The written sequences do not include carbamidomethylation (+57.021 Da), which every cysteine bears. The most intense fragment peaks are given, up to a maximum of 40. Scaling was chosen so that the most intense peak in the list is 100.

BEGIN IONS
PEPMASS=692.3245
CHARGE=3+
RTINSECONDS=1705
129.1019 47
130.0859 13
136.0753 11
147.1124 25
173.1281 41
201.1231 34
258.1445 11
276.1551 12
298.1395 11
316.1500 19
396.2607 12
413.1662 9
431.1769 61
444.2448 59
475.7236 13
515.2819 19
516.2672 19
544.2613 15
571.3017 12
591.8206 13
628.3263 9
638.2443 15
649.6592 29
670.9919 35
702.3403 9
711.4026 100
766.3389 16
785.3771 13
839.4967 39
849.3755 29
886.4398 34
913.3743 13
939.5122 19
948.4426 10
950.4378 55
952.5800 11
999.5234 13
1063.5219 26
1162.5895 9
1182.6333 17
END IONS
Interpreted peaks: 147.1124 y_1 | 913.3743 y_7 | 571.3017 b_5 | 950.4378 b_8 | 475.7236 b_8++ | 1063.5219 b_9 | 1162.5895 b_10 | 129.1019 y_1-H2O | 130.0859 y_1-NH3 | 886.4398 b_8-CH4SO | 999.5234 b_9-CH4SO | 670.9919 prec-CH4SO+++ | 136.0753 imm Y
Peptide call: RPGLM[+15.9949]YTDLVM[+31.9898]KDMNDK (15%); alternatively RPGLM[+15.9949]YTDLVMKDM[+31.9898]NDK (15%); alternatively RP[+15.9949]GLMYTDLVMKDM[+31.9898]NDK (10%)
These differ only in where the modification sits.

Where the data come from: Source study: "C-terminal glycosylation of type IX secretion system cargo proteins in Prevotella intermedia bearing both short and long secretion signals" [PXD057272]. The sample originates from Prevotella intermedia ATCC 25611 = DSM 20706. Recorded for this sample: strain: ATCC 25611; medium: brain-heart infusion and tryptic soy broth with hemin, vitamin K and cysteine; time: 24 h growth. Digestion enzyme: trypsin. The mass spectrometer was Orbitrap Fusion Lumos.